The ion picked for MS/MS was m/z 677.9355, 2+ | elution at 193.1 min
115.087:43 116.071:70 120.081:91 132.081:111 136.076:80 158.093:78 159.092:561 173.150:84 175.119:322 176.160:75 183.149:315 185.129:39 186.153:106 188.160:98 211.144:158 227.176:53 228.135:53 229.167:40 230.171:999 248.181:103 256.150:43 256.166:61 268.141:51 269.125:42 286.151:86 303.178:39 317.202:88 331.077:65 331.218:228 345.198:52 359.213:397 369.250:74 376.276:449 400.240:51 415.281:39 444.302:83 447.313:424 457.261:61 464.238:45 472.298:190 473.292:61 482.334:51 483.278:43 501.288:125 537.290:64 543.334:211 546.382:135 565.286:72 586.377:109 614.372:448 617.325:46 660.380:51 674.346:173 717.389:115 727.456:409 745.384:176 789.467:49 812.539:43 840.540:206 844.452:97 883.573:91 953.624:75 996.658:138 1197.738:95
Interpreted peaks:
* 175.119 = y1 +R
* 303.178 = y2 +Q
* 812.539 = y7
* 883.573 = y8 +A
* 996.658 = y9 +I
* 359.213 = b1 +(tmt)-E
* 472.298 = b2 +I
* 543.334 = b3 +A
* 614.372 = b4 +A
* 727.456 = b5 +L
* 840.540 = b6 +L
* 953.624 = b7 +L
* 158.093 = y1-17
* 286.151 = y2-17
* 331.218 = a1
* 444.302 = a2
* 586.377 = a4
* 256.166 = int. IAA
* 369.250 = int. IAAL
* 230.171 = whole tag
What it could be:
- (tmt)-EIAALLLVQR - 99%
Chemical formula: C59[13C]4H112N15[15N]O16
Intensity explained: 47%
Cleavages seen: 9 of 9
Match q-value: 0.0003
Residues the ladder does not order: none

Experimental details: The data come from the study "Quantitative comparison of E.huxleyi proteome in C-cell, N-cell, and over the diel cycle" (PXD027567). Origin (species): Emiliania huxleyi. Proteins were cut into peptides with trypsin. Which instrument and fragmentation? Q Exactive HF and HCD.